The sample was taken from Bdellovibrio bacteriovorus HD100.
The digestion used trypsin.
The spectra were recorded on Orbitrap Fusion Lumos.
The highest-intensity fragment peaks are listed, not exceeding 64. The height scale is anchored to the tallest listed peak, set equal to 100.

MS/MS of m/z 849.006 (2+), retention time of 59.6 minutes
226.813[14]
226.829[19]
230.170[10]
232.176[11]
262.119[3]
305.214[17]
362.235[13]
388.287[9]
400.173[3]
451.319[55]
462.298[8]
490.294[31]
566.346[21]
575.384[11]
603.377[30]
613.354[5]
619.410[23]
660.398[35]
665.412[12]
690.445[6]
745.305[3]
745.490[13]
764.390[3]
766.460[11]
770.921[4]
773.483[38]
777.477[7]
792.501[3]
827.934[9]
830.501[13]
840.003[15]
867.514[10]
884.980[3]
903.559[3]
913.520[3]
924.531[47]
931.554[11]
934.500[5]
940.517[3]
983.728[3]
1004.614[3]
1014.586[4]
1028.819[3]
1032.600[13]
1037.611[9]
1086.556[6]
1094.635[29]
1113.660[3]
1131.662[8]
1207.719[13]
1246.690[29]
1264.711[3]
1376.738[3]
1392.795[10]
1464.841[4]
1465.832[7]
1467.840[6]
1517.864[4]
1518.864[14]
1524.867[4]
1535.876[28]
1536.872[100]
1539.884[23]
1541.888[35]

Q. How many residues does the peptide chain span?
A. A total of 11 residues.

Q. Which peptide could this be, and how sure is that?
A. [TMTpro]-GQLGIGTTVDK[TMTpro]
Conf.: 0.99

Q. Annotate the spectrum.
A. 451.319: y1, 566.346: y2, 665.412: y3, 766.460: y4, 867.514: y5, 924.531: y6, 1037.611: y7, 1094.635: y8, 1207.719: y9, 362.235: b1, 490.294: b2, 603.377: b3, 660.398: b4, 773.483: b5, 830.501: b6, 931.554: b7, 1032.600: b8, 1131.662: b9, 1246.690: b10, 1014.586: b8-H2O, 1113.660: b9-H2O, 462.298: a2, 575.384: a3, 745.490: a5, 903.559: a7, 840.003: precursor-H2O^2+, 305.214: whole tag

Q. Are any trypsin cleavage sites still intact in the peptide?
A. No missed sites.

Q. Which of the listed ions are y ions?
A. y1, y2, y3, y4, y5, y6, y7, y8 and y9.